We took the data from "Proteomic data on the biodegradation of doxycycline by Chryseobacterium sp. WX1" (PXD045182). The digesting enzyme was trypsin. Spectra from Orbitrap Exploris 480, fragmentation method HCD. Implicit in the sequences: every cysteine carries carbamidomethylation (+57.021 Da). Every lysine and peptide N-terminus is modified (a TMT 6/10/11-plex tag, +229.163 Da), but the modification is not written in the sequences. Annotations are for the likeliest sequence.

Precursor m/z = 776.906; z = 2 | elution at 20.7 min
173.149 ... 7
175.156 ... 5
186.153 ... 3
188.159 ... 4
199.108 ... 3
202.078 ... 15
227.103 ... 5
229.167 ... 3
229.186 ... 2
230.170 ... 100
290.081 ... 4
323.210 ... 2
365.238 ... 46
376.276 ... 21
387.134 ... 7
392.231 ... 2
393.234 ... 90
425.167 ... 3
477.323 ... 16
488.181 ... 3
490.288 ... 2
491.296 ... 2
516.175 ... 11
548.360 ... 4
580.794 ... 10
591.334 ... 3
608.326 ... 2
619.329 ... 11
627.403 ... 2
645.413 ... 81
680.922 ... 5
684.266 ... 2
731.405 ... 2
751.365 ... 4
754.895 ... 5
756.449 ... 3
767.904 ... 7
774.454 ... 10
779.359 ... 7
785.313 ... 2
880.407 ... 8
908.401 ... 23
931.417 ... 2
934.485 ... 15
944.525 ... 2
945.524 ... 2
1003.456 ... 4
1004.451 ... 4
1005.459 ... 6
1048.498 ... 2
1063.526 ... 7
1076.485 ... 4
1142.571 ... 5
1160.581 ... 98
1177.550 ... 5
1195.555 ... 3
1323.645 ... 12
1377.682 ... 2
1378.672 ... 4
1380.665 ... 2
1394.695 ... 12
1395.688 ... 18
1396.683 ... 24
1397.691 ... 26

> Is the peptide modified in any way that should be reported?
No, none to report.

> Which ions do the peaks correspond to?
376.276 -> y(1) +K; 477.323 -> y(2) +T; 548.360 -> y(3) +A; 645.413 -> y(4) +P; 323.210 -> y(4)(2+); 774.454 -> y(5) +E; 934.485 -> y(6) +C; 1063.526 -> y(7) +E; 1160.581 -> y(8) +P; 580.794 -> y(8)(2+); 393.234 -> b(1) +Y; 490.288 -> b(2) +P; 619.329 -> b(3) +E; 779.359 -> b(4) +C; 908.401 -> b(5) +E; 1005.459 -> b(6) +P; 1076.485 -> b(7) +A; 1177.550 -> b(8) +T; 627.403 -> y(4)-H2O; 756.449 -> y(5)-H2O; 1142.571 -> y(8)-H2O; 365.238 -> a(1); 591.334 -> a(3); 751.365 -> a(4); 880.407 -> a(5); 1048.498 -> a(7); 767.904 -> precursor-H2O(2+); 199.108 -> PE-CO internal; 227.103 -> PE internal; 290.081 -> EC internal; 387.134 -> PEC internal; 516.175 -> PECE internal; 684.266 -> PECEPA internal; 230.170 -> whole tag

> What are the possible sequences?
YPECEPATK, 99%

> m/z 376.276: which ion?
m/z 376.276: y(1), the last residue (K), charge 1+.